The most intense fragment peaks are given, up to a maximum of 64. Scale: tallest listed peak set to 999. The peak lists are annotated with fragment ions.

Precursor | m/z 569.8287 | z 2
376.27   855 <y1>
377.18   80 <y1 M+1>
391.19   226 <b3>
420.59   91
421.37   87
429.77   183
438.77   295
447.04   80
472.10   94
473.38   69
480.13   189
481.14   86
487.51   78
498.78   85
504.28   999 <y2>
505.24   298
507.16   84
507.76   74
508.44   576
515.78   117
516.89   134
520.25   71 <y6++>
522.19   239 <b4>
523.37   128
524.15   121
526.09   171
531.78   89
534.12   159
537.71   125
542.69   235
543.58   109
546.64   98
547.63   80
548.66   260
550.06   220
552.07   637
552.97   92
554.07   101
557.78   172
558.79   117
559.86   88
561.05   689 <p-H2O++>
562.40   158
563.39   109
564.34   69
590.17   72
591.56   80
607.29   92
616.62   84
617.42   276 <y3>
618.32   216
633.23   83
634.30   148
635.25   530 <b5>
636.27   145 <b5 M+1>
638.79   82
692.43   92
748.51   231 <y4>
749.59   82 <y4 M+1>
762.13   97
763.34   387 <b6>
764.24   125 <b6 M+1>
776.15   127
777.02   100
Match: VYQMLQK(tmt)
Confidence: confident, 99%
Could also be: nothing close
Modified residues: a TMT 6/10/11-plex tag on K7; Monoisotopic mass: 1137.6419 Da; Error: +0.8 ppm; Cleavages seen: 5 of 6; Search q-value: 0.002; Protein match: Receptor-interacting serine/threonine-protein kinase 1 (RIPK1, Q13546); Taxon: Homo sapiens; Order not fixed by the main ion series: Y2-Q3

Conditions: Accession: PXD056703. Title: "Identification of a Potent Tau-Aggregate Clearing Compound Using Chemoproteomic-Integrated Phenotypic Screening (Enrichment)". Sample from Homo sapiens. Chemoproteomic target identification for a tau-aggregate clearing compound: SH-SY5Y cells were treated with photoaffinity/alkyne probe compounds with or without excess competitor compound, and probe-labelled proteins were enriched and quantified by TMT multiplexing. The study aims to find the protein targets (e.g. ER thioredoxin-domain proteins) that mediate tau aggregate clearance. Recorded for this sample: strain: SH-SY5Y; material: cell lysate; extract: streptavidin enrichment of probe-labelled proteins. Peptides were generated by digestion with trypsin. Instrument: Orbitrap Fusion Lumos; fragmentation: CID. Fragment m/z values are accurate only to about 0.5.